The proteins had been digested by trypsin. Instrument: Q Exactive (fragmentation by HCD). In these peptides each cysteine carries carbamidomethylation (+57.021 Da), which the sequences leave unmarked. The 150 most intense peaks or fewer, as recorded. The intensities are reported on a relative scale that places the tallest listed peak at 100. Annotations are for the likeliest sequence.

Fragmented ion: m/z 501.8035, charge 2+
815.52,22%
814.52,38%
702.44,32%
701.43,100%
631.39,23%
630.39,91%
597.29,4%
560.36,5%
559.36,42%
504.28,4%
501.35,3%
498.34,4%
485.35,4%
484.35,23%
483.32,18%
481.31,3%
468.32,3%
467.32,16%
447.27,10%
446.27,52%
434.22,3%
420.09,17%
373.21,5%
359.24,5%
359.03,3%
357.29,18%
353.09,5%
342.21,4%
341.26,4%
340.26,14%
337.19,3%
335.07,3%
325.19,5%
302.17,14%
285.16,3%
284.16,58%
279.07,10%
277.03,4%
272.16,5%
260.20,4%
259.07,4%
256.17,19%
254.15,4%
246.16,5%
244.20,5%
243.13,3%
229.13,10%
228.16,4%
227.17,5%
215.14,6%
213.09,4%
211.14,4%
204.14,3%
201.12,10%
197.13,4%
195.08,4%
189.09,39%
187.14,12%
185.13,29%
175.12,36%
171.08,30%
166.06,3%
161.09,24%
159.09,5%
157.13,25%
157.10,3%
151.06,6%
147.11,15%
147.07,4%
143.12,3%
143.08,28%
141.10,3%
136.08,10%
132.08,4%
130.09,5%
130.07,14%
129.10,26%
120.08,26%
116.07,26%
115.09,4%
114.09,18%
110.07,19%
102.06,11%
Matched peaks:
115.09 internal AA-CO
143.08 internal AA
157.13 internal LA-CO
161.09 a2
171.08 b2-H2O
175.12 y1
185.13 internal LA
187.14 internal TL-CO
189.09 b2
197.13 internal TL-H2O
201.12 internal LS
215.14 internal TL
229.13 y2-NH3
246.16 y2
254.15 internal ALS-H2O
256.17 internal LAA
272.16 internal ALS
284.16 b3-H2O
285.16 b3-H2O 13C
302.17 b3
342.21 y3-NH3
359.24 y3
373.21 b4
446.27 y4
447.27 y4 13C
559.36 y5
560.36 y5 13C
630.39 y6
631.39 y6 13C
701.43 y7
702.44 y7 13C
814.52 y8
815.52 y8 13C
Interpretation: STLAALSLAR (very high)
Monoisotopic mass: 1001.5869 Da; Precursor mass error: +5.5 ppm; Share of listed intensity explained: 66%; Cleavages seen: 8 of 9; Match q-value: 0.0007; Measured neutral mass: 1001.592 Da